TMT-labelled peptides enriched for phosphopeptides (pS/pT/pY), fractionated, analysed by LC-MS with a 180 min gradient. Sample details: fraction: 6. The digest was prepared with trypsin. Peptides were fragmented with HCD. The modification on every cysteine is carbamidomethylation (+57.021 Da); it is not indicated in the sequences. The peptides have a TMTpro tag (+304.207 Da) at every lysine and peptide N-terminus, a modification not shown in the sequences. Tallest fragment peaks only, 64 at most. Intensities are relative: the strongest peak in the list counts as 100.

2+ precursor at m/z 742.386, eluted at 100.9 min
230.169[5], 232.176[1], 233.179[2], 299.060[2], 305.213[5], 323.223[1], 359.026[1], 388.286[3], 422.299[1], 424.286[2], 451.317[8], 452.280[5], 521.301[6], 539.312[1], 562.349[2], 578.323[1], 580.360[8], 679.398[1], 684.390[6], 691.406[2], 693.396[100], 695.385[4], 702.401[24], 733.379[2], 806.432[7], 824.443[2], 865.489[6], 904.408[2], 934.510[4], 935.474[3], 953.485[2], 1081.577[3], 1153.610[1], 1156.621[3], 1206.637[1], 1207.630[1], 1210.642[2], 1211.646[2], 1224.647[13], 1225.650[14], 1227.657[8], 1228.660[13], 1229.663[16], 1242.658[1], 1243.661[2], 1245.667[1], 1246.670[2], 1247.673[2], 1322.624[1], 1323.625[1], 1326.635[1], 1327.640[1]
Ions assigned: 451.317 [y1]; 580.360 [y2]; 695.385 [y3]; 865.489 [y5]; 452.280 [b1]; 904.408 [b5]; 562.349 [y2-H2O]; 934.510 [y6-H3PO4]; 521.301 [b2-H3PO4]; 578.323 [b3-H3PO4]; 691.406 [b4-H3PO4]; 806.432 [b5-H3PO4]; 935.474 [b6-H3PO4]; 424.286 [a1]; 693.396 [p-H3PO4^2]; 733.379 [p-H2O^2]; 305.213 [intact tag]
Potential peptides:
1. FS(+79.97)GLDEK (confidence 0.99)
PTMs: phosphorylation on S2 | Molecular formula: C51[13C]14H105N10[15N]4O22P | Theoretical neutral mass: 1482.7617 Da | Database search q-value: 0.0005 | Measured neutral mass: 1482.757 Da | Specificity: one end was not made by the enzyme | Order not shown by the fragments: G3-L4